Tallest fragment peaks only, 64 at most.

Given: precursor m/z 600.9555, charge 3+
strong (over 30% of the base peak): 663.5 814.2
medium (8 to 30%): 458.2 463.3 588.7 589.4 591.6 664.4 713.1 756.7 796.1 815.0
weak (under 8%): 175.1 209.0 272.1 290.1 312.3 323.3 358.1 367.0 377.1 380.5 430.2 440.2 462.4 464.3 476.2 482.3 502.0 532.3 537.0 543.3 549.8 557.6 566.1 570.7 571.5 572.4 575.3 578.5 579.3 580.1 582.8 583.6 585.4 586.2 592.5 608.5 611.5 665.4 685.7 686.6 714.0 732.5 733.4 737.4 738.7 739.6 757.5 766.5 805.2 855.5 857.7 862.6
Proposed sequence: SSDSVINNEMLEGLHR - 99%
Modified residues: none
Chemical formula: C73H121N23O28S
Calculated monoisotopic mass: 1799.8472 Da
Precursor error: -1.4 ppm
Explained intensity: 53%
Cleavages seen: 7 of 15
Protein match: Kinetoplast polyadenylation/uridylation factor 2 (Tb11.01.5980, Q381Z9)
Position in protein: 216-231
Taxon: Trypanosoma brucei
Precursor neutral mass: 1799.845 Da
Residues whose order the peaks leave open: S1-D3, N8-L11, G13-R16
Peak assignments:
y11^2 663.5
y14^2 or b15^2 814.2
y13^2 756.7
y12^2 713.1
b6 589.4
b5-18 458.2
b5 476.2
b3-18 272.1
y9^2 549.8
y4 482.3
b4 377.1
b3 290.1
y5 611.5

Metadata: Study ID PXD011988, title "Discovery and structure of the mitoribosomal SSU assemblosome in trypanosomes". Material from Trypanosoma brucei brucei TREU927 was analysed. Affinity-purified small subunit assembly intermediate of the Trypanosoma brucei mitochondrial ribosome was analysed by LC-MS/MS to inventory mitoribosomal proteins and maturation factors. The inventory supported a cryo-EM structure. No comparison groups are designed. The sample: strain: TREU927; material: affinity-purified mitoribosomal small subunit assembly intermediate. Digested with trypsin. The mass spectrometer was LTQ Orbitrap Elite. Fragment m/z values are accurate only to about 0.5.